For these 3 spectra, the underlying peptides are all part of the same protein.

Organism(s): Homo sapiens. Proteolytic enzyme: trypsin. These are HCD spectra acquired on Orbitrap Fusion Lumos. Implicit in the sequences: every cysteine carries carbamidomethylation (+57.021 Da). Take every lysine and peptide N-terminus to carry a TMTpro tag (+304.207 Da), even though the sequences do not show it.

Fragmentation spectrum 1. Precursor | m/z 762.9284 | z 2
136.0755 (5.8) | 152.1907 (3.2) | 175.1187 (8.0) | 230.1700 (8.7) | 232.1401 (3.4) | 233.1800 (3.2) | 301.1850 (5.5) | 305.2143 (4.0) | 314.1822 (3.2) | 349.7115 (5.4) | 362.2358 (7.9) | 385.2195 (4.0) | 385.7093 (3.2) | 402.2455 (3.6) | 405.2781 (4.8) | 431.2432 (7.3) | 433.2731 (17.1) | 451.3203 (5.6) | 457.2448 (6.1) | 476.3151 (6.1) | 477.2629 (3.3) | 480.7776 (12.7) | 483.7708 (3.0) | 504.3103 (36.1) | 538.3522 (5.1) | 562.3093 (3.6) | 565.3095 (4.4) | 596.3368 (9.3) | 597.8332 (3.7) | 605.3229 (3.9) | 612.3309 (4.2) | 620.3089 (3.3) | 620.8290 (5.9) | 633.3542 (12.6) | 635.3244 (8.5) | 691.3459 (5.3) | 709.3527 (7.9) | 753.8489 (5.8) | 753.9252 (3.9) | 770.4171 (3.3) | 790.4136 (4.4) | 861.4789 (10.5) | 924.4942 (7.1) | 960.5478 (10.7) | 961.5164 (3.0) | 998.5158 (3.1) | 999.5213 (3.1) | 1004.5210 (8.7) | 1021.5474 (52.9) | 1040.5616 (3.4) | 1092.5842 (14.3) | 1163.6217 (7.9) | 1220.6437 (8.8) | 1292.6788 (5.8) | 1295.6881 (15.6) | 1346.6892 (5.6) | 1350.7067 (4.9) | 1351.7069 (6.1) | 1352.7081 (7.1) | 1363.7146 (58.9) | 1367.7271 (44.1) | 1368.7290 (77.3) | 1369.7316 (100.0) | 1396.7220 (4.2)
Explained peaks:
m/z 136.08: imm(Y)
m/z 175.12: y1
m/z 232.14: y2
m/z 305.21: cleaved tag
m/z 314.18: y3-NH3
m/z 362.24: b1
m/z 385.22: y4-NH3
m/z 402.25: y4
m/z 405.28: a2
m/z 433.27: b2
m/z 457.24: internal PPYV
m/z 476.32: a3
m/z 504.31: b3
m/z 565.31: y5
m/z 620.31: internal PPYVY
m/z 691.35: internal PPYVYA
m/z 753.93: parent-H2O²⁺
m/z 861.48: b6
m/z 924.49: y8
m/z 960.55: b7
m/z 1004.52: y9-NH3
m/z 1021.55: y9
m/z 1092.58: y10
m/z 1163.62: y11
Best candidate: GAAPPYVYAVGR
Probability correct: 99%

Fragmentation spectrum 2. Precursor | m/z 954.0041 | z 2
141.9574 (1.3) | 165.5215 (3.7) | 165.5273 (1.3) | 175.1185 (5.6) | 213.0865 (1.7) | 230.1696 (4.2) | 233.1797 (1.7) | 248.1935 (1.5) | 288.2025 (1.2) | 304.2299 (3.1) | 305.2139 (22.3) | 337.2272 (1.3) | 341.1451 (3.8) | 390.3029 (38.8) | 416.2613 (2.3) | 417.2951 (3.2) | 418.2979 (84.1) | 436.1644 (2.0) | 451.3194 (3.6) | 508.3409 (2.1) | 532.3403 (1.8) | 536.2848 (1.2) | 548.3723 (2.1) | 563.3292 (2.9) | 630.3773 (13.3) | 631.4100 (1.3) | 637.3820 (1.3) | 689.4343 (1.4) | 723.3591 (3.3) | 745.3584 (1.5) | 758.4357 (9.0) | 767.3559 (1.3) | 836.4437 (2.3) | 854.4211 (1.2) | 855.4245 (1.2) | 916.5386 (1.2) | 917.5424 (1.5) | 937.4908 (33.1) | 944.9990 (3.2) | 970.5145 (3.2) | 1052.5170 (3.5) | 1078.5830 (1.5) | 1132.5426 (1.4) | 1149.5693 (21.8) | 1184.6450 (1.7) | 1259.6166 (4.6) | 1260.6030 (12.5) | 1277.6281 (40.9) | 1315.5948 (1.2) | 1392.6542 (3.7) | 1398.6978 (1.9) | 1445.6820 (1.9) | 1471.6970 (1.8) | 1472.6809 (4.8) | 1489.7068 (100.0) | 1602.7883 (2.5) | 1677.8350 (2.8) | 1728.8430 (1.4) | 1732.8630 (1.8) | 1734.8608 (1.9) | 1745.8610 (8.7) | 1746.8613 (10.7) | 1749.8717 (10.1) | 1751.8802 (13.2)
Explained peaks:
m/z 175.12: y1
m/z 213.09: internal PD
m/z 288.20: y2
m/z 305.21: cleaved tag
m/z 341.15: internal PDQ
m/z 390.30: a1
m/z 416.26: y3
m/z 418.30: b1
m/z 436.16: internal CFQ
m/z 563.33: y4
m/z 630.38: b3
m/z 723.36: y5
m/z 745.36: y12²⁺
m/z 758.44: b4
m/z 836.44: y6
m/z 937.49: y7
m/z 945.00: parent-H2O²⁺
m/z 970.51: b6
m/z 1052.52: y8
m/z 1132.54: y9-NH3
m/z 1149.57: y9
m/z 1184.65: b8
m/z 1259.62: y10-H2O
m/z 1260.60: y10-NH3
m/z 1277.63: y10
m/z 1392.65: y11
m/z 1471.70: y12-H2O
m/z 1472.68: y12-NH3
m/z 1489.71: y12
m/z 1602.79: b11-NH3
Best candidate: IPDQPDTLCFQIR
Probability correct: 99%

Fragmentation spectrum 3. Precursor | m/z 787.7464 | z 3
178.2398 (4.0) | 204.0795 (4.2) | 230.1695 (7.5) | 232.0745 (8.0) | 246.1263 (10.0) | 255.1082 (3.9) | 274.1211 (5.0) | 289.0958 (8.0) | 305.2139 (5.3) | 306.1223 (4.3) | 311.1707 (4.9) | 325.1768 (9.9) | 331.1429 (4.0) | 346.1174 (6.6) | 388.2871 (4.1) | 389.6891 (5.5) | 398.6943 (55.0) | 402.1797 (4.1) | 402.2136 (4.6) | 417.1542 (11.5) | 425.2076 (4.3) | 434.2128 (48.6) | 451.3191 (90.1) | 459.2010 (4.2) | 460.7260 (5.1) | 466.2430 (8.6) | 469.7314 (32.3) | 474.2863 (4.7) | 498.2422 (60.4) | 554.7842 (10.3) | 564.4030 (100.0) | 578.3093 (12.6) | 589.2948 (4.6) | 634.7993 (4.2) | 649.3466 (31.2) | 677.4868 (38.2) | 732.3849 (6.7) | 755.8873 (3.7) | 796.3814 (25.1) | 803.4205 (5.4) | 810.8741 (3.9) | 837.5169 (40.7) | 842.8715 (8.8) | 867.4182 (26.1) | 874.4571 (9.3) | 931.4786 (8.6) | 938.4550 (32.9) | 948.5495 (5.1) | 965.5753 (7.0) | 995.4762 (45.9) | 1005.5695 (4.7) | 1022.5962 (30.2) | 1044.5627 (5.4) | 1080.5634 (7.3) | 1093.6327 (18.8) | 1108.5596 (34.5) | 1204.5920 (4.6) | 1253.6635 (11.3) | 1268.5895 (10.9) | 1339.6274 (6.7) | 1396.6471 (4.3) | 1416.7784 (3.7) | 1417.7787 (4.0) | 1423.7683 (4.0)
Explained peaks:
m/z 204.08: internal CA-CO
m/z 232.07: internal CA
m/z 246.13: internal LC-CO
m/z 274.12: internal LC
m/z 289.10: internal QC
m/z 305.21: cleaved tag
m/z 331.14: internal GLC
m/z 346.12: internal GQC
m/z 402.18: internal QCI
m/z 417.15: internal CAGQ
m/z 451.32: y1
m/z 459.20: internal GQCI
m/z 564.40: y2
m/z 578.31: b3
m/z 649.35: b4
m/z 677.49: y3
m/z 732.38: b5-CH4SO
m/z 796.38: b5
m/z 803.42: b6-CH4SO
m/z 837.52: y4
m/z 867.42: b6
m/z 874.46: b7-CH4SO
m/z 931.48: b8-CH4SO
m/z 938.46: b7
m/z 948.55: y5-NH3
m/z 965.58: y5
m/z 995.48: b8
m/z 1005.57: y6-NH3
m/z 1022.60: y6
m/z 1044.56: b9-CH4SO
m/z 1080.56: a9
m/z 1093.63: y7
m/z 1108.56: b9
m/z 1204.59: b10-CH4SO
m/z 1253.66: y8
m/z 1268.59: b10
m/z 1339.63: b11
m/z 1396.65: b12
m/z 1423.77: y10
Best candidate: GSEAM[+15.9949]AAGLCAGQCILK
Probability correct: 99%

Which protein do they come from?
Phosphatidylinositol 3,4,5-trisphosphate-dependent Rac exchanger 1 protein (PREX1, Q8TCU6).